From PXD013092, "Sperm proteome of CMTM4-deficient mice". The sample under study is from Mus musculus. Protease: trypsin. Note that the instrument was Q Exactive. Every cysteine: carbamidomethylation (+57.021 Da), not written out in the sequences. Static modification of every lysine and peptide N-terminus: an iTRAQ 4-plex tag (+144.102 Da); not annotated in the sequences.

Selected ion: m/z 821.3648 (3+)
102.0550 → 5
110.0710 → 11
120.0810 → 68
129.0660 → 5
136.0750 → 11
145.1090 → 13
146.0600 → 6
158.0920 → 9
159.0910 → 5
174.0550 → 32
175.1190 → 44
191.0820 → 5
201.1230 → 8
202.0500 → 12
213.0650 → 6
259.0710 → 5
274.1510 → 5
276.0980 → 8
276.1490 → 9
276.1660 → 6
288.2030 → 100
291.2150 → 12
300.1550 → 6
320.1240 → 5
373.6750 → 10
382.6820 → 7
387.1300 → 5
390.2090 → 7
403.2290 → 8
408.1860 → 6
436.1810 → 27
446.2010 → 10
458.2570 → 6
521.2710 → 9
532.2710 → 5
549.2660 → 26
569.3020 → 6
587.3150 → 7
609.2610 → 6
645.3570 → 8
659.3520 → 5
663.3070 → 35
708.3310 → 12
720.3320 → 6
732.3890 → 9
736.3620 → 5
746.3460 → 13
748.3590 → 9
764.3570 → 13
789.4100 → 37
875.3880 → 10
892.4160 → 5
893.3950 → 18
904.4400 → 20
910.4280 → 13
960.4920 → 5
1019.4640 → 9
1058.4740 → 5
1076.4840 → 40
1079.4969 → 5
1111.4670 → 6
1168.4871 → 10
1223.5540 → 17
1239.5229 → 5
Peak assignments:
102.0550 imm(E)
120.0810 imm(F)
129.0660 internal GA
145.1090 intact tag
158.0920 y1-NH3
159.0910 imm(W)
175.1190 y1
201.1230 internal SL
276.0980 internal W(+31.99)G
276.1490 b1
288.2030 y2
320.1240 internal FGD
403.2290 y3
408.1860 a2
436.1810 b2
521.2710 a3
532.2710 y4
549.2660 b3
645.3570 y5
663.3070 b4
732.3890 y6
736.3620 a5
746.3460 b5-H2O
764.3570 b5
789.4100 y7
875.3880 b6-H2O
893.3950 b6
904.4400 y8
1019.4640 y9
1058.4740 y10-H2O
1076.4840 y10
1111.4670 b7
1168.4871 b8
1223.5540 y11
1239.5229 b9
Potential peptides:
#1 MCINTEW(+31.99)GAFGDDGSLEDIR, 0.90
Mods: dioxidation on W7 | Calculated monoisotopic mass: 2461.0648 Da | Bonds covered: 19 of 19 | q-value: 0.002 | Organism: Mus musculus | Residues the ladder does not order: none